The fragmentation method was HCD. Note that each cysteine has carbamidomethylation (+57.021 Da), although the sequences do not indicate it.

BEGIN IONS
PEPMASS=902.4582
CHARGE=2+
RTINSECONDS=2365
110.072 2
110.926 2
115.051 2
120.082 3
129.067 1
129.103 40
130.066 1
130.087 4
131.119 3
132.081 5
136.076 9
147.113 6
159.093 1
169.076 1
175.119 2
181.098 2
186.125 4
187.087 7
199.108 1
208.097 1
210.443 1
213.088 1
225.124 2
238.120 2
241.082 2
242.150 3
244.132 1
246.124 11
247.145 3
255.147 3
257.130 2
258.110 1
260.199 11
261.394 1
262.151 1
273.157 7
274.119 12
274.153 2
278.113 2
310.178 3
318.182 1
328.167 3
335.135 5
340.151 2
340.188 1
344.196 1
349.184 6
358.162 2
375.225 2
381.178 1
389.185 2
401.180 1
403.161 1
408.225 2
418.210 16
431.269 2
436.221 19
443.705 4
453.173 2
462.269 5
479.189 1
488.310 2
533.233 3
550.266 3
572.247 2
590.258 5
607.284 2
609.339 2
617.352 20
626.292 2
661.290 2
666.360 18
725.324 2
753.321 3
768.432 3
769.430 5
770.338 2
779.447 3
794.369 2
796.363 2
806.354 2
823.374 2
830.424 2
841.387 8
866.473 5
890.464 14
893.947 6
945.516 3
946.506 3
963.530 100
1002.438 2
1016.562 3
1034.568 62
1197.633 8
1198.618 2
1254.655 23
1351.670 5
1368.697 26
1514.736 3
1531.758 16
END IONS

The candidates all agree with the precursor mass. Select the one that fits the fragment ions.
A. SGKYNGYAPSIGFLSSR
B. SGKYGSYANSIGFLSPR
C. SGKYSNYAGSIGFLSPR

Choice A (SGKYNGYAPSIGFLSSR).

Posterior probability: 99%
Fragment assignments:
immonium F 120.082
immonium Y 136.076
y1 175.119
int(GK) 186.125
b3-H2O 255.147
y2 262.151
b3 273.157
int(YN) 278.113
int(IGF) 318.182
int(YNG) 335.135
y3 349.184
int(GYAP) 389.185
a4 408.225
b4-H2O 418.210
int(IGFL) 431.269
b4 436.221
y4 462.269
b5-NH3 533.233
b5 550.266
b6-NH3 590.258
b6 607.284
y5 609.339
y6 666.360
b7-NH3 753.321
y7 779.447
b8-H2O 823.374
y15^2+ 830.424
b8 841.387
y8 866.473
precursor-NH3^2+ 893.947
y9-H2O 945.516
y9-NH3 946.506
y9 963.530
y10-H2O 1016.562
y10 1034.568
y11 1197.633
y12 1254.655
y13-NH3 1351.670
y13 1368.697
y14-NH3 1514.736
y14 1531.758